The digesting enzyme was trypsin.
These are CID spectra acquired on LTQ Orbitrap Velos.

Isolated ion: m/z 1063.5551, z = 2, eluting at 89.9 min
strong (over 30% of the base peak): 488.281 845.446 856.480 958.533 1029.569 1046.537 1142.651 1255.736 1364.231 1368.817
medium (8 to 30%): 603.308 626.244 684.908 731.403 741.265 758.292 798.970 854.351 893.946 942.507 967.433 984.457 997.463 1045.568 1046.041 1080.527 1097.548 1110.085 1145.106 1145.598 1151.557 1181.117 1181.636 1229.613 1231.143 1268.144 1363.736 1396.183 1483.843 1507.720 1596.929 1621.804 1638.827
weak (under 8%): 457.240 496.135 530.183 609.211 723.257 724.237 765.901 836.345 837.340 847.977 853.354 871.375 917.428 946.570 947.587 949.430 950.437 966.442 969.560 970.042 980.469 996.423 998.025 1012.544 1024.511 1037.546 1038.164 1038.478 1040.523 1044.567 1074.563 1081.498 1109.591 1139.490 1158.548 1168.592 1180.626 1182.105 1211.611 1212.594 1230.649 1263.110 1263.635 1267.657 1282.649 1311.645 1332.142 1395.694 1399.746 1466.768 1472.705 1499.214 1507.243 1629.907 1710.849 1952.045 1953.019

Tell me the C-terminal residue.
That is arginine (R).

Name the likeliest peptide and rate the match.
NQGDDLDILIALNKDALER
Confidence: secure, 99%

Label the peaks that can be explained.
488.281 y(4), 603.308 y(5), 731.403 y(6), 845.446 y(7), 958.533 y(8), 1029.569 y(9), 1142.651 y(10), 1255.736 y(11), 1368.817 y(12), 684.908 y(12)(2+), 1483.843 y(13), 1596.929 y(14), 798.970 y(14)(2+), 856.480 y(15)(2+), 942.507 y(17)(2+), 530.183 b(5), 758.292 b(7), 871.375 b(8), 984.457 b(9), 1097.548 b(10), 1168.592 b(11), 1395.694 b(13), 1638.827 b(15), 1012.544 y(9)-NH3, 847.977 y(15)-NH3(2+), 998.025 y(18)-NH3(2+), 626.244 b(6)-NH3, 741.265 b(7)-NH3, 854.351 b(8)-NH3, 966.442 b(9)-H2O, 967.433 b(9)-NH3, 1080.527 b(10)-NH3, 1151.557 b(11)-NH3, 1621.804 b(15)-NH3